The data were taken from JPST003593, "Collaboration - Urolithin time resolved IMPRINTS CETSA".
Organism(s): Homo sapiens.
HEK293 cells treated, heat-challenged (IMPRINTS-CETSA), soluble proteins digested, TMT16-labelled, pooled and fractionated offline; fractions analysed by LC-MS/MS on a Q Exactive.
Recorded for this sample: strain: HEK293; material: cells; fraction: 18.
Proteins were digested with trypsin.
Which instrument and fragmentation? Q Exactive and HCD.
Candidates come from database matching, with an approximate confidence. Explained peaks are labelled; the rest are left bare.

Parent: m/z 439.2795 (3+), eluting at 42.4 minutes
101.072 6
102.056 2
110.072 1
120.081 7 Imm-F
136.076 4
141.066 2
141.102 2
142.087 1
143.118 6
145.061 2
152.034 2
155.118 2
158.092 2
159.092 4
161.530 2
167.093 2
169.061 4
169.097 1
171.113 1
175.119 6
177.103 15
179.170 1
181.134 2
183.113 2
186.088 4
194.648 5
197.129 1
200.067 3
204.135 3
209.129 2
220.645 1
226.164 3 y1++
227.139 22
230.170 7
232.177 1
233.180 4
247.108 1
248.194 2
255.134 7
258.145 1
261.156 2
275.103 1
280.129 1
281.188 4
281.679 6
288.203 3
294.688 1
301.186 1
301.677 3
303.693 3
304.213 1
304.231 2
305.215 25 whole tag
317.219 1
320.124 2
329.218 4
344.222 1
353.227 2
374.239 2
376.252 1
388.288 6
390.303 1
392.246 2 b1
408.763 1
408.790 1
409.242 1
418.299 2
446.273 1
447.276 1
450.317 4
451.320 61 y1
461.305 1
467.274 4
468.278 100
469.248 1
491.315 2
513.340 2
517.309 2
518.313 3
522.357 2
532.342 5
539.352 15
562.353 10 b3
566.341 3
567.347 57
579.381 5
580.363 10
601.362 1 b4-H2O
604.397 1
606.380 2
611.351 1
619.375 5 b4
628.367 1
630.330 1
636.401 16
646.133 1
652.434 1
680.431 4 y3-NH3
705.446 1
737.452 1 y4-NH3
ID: [TMTpro]-SGLGFVK[TMTpro]
Confidence: leaning
Observed mass: 1314.817 Da